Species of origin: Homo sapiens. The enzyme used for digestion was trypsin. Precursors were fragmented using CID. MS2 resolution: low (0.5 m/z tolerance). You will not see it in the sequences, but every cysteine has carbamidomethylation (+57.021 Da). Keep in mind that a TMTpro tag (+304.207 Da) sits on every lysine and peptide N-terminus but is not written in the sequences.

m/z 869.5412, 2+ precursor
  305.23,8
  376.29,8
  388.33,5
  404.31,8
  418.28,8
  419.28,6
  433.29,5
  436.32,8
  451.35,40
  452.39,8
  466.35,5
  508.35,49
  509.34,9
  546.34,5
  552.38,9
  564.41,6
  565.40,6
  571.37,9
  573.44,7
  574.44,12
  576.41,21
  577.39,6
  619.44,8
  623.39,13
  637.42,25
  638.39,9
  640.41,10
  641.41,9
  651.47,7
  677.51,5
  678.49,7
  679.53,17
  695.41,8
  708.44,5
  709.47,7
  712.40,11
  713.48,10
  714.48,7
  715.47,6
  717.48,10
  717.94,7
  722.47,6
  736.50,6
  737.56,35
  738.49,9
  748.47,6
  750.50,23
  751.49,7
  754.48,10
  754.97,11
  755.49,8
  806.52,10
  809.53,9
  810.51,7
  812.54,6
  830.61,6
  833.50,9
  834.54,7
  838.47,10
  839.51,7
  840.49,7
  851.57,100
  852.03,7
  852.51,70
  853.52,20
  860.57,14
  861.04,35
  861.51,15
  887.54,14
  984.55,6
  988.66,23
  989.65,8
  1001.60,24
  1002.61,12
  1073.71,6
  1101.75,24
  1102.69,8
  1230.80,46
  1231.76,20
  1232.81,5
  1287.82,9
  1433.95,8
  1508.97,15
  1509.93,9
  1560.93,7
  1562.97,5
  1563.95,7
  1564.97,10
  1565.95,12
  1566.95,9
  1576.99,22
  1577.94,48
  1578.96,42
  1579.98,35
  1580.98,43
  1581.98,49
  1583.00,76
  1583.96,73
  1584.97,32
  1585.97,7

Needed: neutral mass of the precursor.
The expression (m/z − 1.00728) × 2 evaluates to 1737.068 Da.

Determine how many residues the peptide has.
Its length is 7 residues.

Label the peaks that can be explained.
451.35	y1 +K
508.35	y2 +G
637.42	y3 +E
750.50	y4 +L
887.54	y5 +H
1001.60	y6 +N
737.56	b1 +K
851.57	b2 +N
988.66	b3 +H
1101.75	b4 +L
1230.80	b5 +E
1287.82	b6 +G
433.29	y1-H2O
619.44	y3-H2O
984.55	y6-NH3
833.50	b2-H2O
709.47	a1
1073.71	a4
860.57	precursor-H2O²⁺
452.39	y1 isotope
509.34	y2 isotope
638.39	y3 isotope
738.49	b1 isotope
751.49	y4 isotope
989.65	b3 isotope
1002.61	y6 isotope
1102.69	b4 isotope
1231.76	b5 isotope

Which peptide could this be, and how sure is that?
KNHLEGK
ID confidence: near certain, 99%

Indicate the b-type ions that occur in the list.
b1, b2, b3, b4, b5 and b6.